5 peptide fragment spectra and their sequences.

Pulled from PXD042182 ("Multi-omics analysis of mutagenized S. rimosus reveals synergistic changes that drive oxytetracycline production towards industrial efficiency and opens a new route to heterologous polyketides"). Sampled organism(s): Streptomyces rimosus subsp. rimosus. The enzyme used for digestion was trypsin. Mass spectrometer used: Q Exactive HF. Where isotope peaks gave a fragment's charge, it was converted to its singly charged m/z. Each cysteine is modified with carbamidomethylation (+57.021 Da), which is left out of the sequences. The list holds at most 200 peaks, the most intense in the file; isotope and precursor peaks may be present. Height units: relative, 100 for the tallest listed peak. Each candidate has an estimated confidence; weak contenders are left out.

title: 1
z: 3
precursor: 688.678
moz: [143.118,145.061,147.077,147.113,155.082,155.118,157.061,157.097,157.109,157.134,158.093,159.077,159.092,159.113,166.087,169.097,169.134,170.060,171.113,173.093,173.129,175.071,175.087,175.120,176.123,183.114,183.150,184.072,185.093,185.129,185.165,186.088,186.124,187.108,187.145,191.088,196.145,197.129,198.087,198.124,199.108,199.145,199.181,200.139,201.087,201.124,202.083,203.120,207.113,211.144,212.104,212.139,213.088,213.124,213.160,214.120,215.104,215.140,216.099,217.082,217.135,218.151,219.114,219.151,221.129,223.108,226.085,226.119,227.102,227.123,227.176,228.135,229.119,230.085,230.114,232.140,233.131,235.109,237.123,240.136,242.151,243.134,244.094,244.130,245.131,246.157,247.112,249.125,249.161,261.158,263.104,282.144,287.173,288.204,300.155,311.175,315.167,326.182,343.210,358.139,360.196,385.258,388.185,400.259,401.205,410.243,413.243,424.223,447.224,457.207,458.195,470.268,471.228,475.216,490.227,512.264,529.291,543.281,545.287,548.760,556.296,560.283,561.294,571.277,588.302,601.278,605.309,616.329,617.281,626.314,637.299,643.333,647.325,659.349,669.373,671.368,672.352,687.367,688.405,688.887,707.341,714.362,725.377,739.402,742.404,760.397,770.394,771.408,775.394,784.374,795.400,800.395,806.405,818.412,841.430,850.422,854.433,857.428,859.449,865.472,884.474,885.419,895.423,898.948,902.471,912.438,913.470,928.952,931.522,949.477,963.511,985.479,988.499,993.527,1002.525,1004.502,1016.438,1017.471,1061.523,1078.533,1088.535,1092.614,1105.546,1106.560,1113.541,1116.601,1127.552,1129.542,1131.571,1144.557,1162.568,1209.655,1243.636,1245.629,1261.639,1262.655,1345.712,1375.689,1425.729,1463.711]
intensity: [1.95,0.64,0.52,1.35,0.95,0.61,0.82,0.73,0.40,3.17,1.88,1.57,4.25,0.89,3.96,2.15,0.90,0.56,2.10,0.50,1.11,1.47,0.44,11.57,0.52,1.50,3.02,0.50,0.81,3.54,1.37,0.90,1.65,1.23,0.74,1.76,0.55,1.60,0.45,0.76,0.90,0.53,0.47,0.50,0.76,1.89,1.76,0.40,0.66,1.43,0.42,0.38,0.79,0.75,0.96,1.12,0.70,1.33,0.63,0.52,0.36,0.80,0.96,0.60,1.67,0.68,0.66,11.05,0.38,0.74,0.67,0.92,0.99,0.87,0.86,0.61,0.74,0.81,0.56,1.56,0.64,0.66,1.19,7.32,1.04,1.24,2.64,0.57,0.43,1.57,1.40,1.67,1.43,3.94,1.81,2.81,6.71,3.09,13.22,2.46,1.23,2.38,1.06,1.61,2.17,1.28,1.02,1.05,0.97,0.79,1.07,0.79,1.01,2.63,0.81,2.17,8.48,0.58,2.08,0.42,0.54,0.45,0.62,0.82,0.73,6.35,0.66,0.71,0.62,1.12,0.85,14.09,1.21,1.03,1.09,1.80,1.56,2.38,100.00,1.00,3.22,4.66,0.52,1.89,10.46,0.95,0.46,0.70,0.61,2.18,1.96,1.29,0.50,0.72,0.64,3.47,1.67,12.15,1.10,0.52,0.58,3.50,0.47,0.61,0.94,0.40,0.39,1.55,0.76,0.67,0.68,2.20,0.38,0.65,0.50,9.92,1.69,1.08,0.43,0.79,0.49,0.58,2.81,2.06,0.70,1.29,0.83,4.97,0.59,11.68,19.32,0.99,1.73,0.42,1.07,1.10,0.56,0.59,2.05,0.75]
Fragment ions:
143.118 internal VA-CO
145.061 b2
147.077 internal SS-CO
157.061 internal SS-H2O
157.097 internal VG
157.109 y1-H2O
157.134 internal AL-CO
158.093 y1-NH3
159.077 internal GT
159.092 imm(W)
159.113 internal SV-CO
169.097 internal PA
171.113 internal VA
173.129 internal LS-CO
175.071 internal SS
175.120 y1
176.123 y1 isotope
183.114 internal LS-H2O
184.072 internal SN-H2O
185.129 internal AL
186.124 internal NV-CO
187.108 internal SV
201.124 internal LS
202.083 internal SN
214.120 internal NV
215.104 internal DV
221.129 internal TF-CO
226.119 b3-H2O
227.123 b3-H2O isotope
235.109 internal FD-CO
244.130 b3
245.131 b3 isotope
246.157 y2
249.125 internal TF
263.104 internal FD
287.173 a4
315.167 b4
326.182 y3-NH3
343.210 y3
388.185 internal SSNV
410.243 b5-H2O
512.264 y4-NH3
529.291 y4
643.333 y5
725.377 y6-NH3
742.404 y6
857.428 y7
1004.502 y8
1105.546 y9
1144.557 y10-H2O
1162.568 y10
1243.636 y11-H2O
1261.639 y11
1375.689 y12
Peptide matches:
1. GSVALSSSNVGTFDVNWPAR - 0.99
Modified residues: none
Monoisotopic mass: 2063.0072 Da
Share of listed intensity explained: 42%
Observed mass: 2063.012 Da

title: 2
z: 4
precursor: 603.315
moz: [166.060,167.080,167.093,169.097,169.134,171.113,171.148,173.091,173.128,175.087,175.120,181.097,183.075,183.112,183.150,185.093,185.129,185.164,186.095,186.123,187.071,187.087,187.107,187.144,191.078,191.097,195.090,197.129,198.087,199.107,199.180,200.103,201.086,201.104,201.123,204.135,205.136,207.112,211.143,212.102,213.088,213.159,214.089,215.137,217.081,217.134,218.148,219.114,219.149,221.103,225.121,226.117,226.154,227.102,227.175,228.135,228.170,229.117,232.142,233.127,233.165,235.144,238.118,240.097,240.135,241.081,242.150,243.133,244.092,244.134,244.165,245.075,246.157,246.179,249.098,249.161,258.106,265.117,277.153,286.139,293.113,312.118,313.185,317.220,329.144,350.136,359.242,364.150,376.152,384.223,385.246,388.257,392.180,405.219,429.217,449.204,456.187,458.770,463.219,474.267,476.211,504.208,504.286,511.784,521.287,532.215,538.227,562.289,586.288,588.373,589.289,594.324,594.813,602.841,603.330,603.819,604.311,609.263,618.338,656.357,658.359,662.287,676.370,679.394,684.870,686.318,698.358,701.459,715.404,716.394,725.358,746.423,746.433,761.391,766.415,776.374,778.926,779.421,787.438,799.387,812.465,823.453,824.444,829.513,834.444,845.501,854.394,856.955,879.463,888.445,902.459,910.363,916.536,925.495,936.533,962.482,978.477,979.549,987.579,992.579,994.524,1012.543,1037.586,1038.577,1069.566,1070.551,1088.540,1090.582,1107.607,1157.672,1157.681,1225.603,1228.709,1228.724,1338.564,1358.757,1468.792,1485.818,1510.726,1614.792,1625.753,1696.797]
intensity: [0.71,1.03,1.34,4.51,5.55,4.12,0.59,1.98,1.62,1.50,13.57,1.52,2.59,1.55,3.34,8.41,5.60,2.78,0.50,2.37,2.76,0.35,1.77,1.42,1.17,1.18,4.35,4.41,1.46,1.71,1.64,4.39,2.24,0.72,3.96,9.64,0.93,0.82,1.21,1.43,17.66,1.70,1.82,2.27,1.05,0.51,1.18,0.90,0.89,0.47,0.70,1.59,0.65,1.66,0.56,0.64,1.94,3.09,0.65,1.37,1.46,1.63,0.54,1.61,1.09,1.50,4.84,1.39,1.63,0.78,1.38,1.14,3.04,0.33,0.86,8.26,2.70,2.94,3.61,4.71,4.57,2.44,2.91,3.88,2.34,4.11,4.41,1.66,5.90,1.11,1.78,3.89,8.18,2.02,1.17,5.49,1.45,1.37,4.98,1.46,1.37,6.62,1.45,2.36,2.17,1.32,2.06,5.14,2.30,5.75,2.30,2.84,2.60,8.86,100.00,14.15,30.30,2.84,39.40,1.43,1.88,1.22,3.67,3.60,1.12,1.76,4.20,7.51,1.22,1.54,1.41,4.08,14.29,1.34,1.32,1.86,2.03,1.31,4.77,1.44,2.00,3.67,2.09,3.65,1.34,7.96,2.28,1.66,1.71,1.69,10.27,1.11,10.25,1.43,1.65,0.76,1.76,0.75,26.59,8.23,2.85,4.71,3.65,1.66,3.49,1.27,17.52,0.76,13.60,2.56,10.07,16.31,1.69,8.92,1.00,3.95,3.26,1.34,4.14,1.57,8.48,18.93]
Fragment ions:
175.120 y1
200.103 internal GAA
201.104 internal GAA isotope
226.117 internal PGA
242.150 internal AGI
249.161 a2
277.153 b2
286.139 internal DAV
313.185 internal AGIA
329.144 internal EAQ
350.136 internal YDA
364.150 internal YEA
392.180 b3
449.204 internal YDAV
458.770 y9^2+
463.219 b4
521.287 y5
562.289 b5
618.338 y6
679.394 y14^2+
725.358 b6
746.433 y7
778.926 y16^2+
779.421 y16^2+ isotope
834.444 y17-H2O^2+
845.501 y8
854.394 b7
888.445 b17-NH3^2+
916.536 y9
987.579 y10
1157.681 y12
1228.709 y13
1468.792 y15-NH3
1485.818 y15
Peptide matches:
1. IYDAVYEAQEAGIAAVKPGAAFR - 0.99
Modified residues: none
Monoisotopic mass: 2409.2329 Da
Share of listed intensity explained: 27%
Observed mass: 2409.231 Da

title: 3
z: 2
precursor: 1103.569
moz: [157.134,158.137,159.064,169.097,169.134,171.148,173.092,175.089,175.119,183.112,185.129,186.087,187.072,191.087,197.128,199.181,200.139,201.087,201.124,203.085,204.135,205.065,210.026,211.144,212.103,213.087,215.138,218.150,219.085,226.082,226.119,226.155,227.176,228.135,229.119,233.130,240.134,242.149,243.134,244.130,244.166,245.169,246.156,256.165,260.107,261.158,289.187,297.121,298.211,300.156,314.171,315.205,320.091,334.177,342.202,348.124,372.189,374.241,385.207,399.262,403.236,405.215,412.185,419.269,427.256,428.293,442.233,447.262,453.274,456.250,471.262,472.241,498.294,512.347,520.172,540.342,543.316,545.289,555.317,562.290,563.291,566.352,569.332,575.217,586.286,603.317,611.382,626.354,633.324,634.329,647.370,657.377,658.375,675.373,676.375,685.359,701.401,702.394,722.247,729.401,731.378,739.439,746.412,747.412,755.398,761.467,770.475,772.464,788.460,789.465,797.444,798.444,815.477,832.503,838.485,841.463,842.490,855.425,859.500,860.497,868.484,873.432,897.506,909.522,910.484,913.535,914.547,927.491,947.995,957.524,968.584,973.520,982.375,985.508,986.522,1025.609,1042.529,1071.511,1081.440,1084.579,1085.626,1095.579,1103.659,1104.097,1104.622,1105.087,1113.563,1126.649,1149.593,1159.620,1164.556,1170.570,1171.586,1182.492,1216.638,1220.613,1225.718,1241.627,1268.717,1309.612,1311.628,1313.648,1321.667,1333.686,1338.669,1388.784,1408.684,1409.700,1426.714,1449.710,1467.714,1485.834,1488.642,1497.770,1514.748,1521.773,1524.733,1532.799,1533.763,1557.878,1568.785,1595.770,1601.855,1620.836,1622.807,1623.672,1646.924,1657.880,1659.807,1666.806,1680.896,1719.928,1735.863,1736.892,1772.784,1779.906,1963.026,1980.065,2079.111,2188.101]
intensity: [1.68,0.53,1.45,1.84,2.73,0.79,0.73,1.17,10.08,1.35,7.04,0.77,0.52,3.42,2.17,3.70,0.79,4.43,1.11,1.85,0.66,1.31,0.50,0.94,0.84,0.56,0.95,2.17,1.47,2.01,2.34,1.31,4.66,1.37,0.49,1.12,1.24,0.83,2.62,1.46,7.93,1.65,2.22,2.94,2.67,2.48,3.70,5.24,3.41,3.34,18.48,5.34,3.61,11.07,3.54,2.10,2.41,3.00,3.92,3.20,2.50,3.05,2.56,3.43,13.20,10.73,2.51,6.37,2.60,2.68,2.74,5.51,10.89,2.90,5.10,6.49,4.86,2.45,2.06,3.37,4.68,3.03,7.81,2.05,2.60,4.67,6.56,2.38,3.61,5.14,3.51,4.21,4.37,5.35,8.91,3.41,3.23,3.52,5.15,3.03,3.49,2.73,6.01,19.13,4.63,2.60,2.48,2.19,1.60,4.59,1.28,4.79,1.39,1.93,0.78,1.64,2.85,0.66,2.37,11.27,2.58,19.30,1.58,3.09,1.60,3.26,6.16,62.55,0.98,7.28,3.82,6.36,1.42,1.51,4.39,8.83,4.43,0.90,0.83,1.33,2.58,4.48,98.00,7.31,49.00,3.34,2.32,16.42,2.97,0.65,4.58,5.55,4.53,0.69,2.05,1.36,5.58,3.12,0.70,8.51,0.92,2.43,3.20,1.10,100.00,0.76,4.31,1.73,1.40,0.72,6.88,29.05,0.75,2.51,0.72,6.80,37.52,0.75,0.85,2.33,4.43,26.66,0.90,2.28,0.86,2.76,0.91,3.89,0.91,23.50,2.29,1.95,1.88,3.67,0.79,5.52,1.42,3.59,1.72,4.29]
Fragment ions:
157.134 a2
158.137 a2 isotope
169.097 internal PA
169.134 internal PV-CO
173.092 internal AE-CO
175.119 y1
185.129 b2
187.072 internal GE
197.128 internal PV
199.181 internal LL-CO
200.139 internal VQ-CO
201.087 internal AE
201.124 internal ID-CO
213.087 internal DP
215.138 internal EL-CO
226.119 internal PAG
227.176 internal LL
228.135 internal VQ
229.119 internal ID
243.134 internal EL
256.165 internal LAA
298.211 internal LLA
314.171 b3
399.262 a4
403.236 y3
412.185 internal PAGAD
427.256 b4
442.233 internal QAEI
512.347 a5
540.342 b5
586.286 y5-NH3
603.317 y5
611.382 b6
731.378 y6
739.439 b8
868.484 b9
927.491 y8
1042.529 y9
1113.563 y10
1170.570 y11
1241.627 y12
1338.669 y13
1449.710 y14-H2O
1467.714 y14
1524.733 y15
1595.770 y16
1666.806 y17
1779.906 y18
Peptide matches:
1. LAELLAAGEPAGADPVQAEIDR - 0.99
Modified residues: none
Monoisotopic mass: 2205.1277 Da
Share of listed intensity explained: 37%
Observed mass: 2205.123 Da

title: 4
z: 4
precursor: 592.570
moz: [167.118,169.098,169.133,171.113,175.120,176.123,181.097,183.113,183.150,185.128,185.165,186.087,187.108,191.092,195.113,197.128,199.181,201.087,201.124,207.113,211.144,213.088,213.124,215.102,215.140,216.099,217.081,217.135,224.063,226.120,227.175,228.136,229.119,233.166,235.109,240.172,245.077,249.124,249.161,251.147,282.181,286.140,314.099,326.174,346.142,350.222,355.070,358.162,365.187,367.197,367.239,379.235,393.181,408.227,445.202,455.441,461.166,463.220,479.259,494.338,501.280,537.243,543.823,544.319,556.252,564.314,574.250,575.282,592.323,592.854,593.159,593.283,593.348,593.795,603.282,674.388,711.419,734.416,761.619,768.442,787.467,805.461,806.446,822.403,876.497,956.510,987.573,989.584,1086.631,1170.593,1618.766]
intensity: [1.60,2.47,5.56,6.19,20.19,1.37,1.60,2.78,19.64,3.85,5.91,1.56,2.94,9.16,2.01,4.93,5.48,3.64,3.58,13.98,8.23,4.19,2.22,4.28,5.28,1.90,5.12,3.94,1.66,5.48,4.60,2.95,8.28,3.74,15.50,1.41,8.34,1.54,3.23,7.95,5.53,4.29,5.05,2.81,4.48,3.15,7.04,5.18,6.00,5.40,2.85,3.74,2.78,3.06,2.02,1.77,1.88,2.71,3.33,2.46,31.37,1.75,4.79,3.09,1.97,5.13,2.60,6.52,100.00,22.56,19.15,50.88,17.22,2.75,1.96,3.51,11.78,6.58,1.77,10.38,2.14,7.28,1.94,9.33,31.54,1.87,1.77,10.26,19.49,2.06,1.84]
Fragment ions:
171.113 b2
175.120 y1
176.123 y1 isotope
251.147 y4^2+
501.280 y4
603.282 b6
711.419 y6
768.442 y7
1170.593 y11
Peptide matches:
1. GLSMVDAVVLLVDASEGPLPQTR - 0.90
Modified residues: none
Monoisotopic mass: 2366.2515 Da
Share of listed intensity explained: 14%
Observed mass: 2366.251 Da

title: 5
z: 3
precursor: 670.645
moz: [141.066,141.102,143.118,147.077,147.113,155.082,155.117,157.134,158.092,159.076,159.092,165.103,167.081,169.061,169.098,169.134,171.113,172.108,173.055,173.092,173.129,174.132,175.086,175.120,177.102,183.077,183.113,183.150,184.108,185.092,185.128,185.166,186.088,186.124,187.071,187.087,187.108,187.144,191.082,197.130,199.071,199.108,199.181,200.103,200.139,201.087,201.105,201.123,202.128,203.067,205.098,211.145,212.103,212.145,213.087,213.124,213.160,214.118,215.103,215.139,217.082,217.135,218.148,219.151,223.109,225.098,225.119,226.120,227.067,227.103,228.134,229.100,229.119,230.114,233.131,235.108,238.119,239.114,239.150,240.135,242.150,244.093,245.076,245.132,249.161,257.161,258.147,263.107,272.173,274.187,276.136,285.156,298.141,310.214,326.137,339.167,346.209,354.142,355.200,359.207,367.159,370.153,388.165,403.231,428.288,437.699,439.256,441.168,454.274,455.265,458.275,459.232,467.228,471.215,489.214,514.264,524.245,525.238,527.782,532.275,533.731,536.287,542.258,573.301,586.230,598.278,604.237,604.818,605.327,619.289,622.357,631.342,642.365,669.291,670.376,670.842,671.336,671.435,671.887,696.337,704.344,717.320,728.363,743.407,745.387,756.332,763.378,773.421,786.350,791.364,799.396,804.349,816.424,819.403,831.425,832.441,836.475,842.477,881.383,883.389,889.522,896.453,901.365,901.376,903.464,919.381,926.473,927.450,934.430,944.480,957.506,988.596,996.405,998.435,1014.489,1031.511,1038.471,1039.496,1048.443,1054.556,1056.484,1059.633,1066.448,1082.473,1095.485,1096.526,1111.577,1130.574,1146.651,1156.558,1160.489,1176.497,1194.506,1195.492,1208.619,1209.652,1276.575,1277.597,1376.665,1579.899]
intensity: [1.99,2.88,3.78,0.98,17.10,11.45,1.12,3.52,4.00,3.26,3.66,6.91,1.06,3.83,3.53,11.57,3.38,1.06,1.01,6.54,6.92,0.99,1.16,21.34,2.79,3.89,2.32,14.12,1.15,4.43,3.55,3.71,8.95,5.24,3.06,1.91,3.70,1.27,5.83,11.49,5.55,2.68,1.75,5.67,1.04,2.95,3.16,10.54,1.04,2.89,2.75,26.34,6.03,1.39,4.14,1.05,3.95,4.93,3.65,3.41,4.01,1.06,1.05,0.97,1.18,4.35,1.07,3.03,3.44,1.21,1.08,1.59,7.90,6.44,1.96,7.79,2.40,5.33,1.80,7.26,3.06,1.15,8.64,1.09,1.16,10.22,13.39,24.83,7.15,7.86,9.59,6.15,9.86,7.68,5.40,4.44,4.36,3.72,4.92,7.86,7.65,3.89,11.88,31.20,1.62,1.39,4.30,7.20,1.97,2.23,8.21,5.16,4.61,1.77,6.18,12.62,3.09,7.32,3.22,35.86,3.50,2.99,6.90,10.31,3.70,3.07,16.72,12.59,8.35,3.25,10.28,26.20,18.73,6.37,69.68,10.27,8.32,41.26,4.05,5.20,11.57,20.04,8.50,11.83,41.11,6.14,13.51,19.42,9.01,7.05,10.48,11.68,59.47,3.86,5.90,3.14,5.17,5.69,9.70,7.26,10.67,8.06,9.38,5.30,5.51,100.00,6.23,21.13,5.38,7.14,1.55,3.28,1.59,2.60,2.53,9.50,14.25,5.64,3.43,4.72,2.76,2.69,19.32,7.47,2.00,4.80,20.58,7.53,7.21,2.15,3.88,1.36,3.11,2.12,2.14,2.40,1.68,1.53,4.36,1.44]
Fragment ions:
147.113 y1
158.092 internal AN-CO
159.076 internal EG-CO
169.061 internal EG-H2O
172.108 internal QA-CO
173.129 internal LS-CO
174.132 internal LS-CO isotope
183.113 internal LS-H2O
186.088 internal AN
186.124 internal NV-CO
187.071 internal EG
199.071 internal TD-H2O
200.103 internal QA
201.123 internal LS
202.128 internal LS isotope
203.067 internal SD
214.118 internal NV
217.082 internal TD
223.109 a2
225.098 internal SH
229.119 internal DL
239.114 internal HT
257.161 y2-H2O
258.147 y2-NH3
276.136 internal FQ
285.156 internal ANV
346.209 y3
354.142 internal HTD
370.153 b3-H2O
388.165 b3
403.231 y4
467.228 internal HTDL
489.214 b4
514.264 y5-H2O
532.275 y5
533.731 b9^2+
586.230 b5-H2O
604.237 b5
631.342 y6
717.320 b6
728.363 y7-NH3
745.387 y7
786.350 b7-H2O
799.396 y8-NH3
804.349 b7
816.424 y8
901.365 b8-H2O
919.381 b8
926.473 y9-H2O
927.450 y9-NH3
944.480 y9
1048.443 b9-H2O
1066.448 b9
1176.497 b10-H2O
1194.506 b10
1276.575 y12-NH3
Peptide matches:
1. YSHTDLSDFQANVEGAQK - 0.99
Modified residues: none
Monoisotopic mass: 2008.9126 Da
Share of listed intensity explained: 42%
Observed mass: 2008.913 Da